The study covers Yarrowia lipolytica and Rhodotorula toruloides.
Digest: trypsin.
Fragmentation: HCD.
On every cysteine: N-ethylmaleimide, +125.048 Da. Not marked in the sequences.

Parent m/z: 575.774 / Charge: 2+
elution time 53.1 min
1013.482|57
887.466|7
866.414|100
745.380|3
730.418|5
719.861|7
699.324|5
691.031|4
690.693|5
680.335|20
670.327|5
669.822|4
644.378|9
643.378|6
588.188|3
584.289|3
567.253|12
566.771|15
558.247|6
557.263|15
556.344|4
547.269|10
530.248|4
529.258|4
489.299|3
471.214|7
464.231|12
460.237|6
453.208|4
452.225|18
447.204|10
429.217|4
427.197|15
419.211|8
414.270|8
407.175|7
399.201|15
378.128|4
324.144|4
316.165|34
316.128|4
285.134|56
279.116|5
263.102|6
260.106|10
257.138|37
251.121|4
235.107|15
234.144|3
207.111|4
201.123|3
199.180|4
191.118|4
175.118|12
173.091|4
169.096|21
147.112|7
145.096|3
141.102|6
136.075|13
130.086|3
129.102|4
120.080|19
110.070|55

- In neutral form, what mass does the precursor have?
  It comes to 1149.533 Da, via (m/z − 1.00728) × 2.

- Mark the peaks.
  175.118 (y1 +R), 452.225 (y3 +YN), 567.253 (y4 +D), 680.335 (y5 +L), 866.414 (y6 +W), 1013.482 (y7 +F), 285.134 (b2 +HF), 471.214 (b3 +W), 699.324 (b5 +LD), 257.138 (a2), 566.771 (p-H2O^2), 110.070 (imm(H)), 120.080 (imm(F)), 136.075 (imm(Y))

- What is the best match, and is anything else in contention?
  HFWLDYNR
P(correct): 99%
Other candidates: none in contention

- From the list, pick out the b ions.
  b2, b3 and b5.

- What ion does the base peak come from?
  m/z 866.414 is assigned as y6, that is, the last 6 residues (WLDYNR), charge 1+.

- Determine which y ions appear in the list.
  y1, y3, y4, y5, y6 and y7.